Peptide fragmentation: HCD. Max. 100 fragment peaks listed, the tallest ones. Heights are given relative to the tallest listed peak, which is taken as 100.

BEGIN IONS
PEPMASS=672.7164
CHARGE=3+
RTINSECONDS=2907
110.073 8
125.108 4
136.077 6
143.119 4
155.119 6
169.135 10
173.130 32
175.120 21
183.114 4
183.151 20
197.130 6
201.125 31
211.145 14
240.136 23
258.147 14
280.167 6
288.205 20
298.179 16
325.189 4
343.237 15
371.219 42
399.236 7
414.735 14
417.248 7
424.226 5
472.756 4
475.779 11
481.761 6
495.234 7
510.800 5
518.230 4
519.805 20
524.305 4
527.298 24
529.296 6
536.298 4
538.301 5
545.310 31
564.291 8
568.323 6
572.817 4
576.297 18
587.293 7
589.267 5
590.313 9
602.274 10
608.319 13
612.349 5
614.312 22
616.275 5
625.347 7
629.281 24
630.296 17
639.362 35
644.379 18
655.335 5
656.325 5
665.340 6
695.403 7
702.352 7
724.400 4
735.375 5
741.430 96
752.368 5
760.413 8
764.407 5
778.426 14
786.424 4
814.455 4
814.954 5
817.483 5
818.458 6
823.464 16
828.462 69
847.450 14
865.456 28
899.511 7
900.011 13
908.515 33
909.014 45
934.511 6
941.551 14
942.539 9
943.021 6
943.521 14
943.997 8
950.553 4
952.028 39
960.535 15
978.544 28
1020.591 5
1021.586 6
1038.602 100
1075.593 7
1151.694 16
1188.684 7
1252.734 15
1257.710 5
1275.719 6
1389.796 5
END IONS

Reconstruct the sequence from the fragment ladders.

At charge 3+, a precursor m/z of 672.7164 gives a neutral mass of 2015.127 Da.

y ladder from the C-terminus, baseline water + proton = 19.018:
y1 175.120: +156.102 = R
y2 288.205: +113.085 = L/I
y3 417.248: +129.043 = E
y4 545.310: +128.062 = Q
y5 644.379: +99.069 = V
y6 741.430: +97.051 = P
y7 828.462: +87.032 = S
y8 941.551: +113.089 = L/I
y9 1038.602: +97.051 = P
y10 1151.694: +113.092 = L/I
y11 1252.734: +101.040 = T
y12 1389.796: +137.062 = H
From the final y ion to the whole peptide (MH+): 626.34 = a stretch of undetermined residues

The b-ion series, read from the N-terminus, with a start of 1.007 (one proton):
b2 201.125: +200.118 = a gap consistent with L/I + S, or T + V
b3 258.147: +57.022 = G
b ion 764.407: +506.260 = a stretch of undetermined residues
b ion 865.456: +101.049 = T
b ion 978.544: +113.088 = L/I
b ion 1075.593: +97.049 = P
b ion 1188.684: +113.091 = L/I
b ion 1275.719: +87.035 = S

Across the two ladders, b 258.147 to the complement of y 1389.796: 369.20 = a stretch of undetermined residues

Putting the steps together: {200.118}G{369.20}HTLPLSPVQELR. This is not a full sequence. I and L are not distinguished.

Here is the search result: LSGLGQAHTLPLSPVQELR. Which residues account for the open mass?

200.118 Da is LS, whose residues add up to 200.116.
369.20 Da is LGQA, whose residues add up to 369.201.
Whole peptide: calculated 2015.116 Da, measured 2015.127.

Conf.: very high, 99%
Labelled peaks:
110.073: imm H
169.135: int PV-CO
173.130: a2+
175.120: y1+
183.114: b2-H2O+
183.151: int LP-CO
197.130: int PV
201.125: b2+
211.145: int LP
240.136: b3-H2O+
258.147: b3+
280.167: int PLS-H2O
288.205: y2+
298.179: int PLS
325.189: int PVQ
371.219: y6++
399.236: y3-H2O+
414.735: y7++
417.248: y3+
424.226: b9-H2O++
510.800: y9-H2O++
519.805: y9++
527.298: y4-H2O+
529.296: b11-H2O++
538.301: b11++
545.310: y4+
644.379: y5+
695.403: y12++
724.400: y6-NH3+
741.430: y6+
764.407: b8+
814.455: y15-H2O++
814.954: y15-NH3++
823.464: y15++
828.462: y7+
847.450: b9-H2O+
865.456: b9+
899.511: y17-H2O++
900.011: y17-H2O++ 13C
908.515: y17++
909.014: y17++ 13C
941.551: y8+
943.021: y18-H2O++
943.521: y18-NH3++
950.553: a10+
952.028: y18++
960.535: b10-H2O+
978.544: b10+
1020.591: y9-H2O+
1038.602: y9+
1075.593: b11+
1151.694: y10+
1188.684: b12+
1252.734: y11+
1257.710: b13-H2O+
1275.719: b13+
1389.796: y12+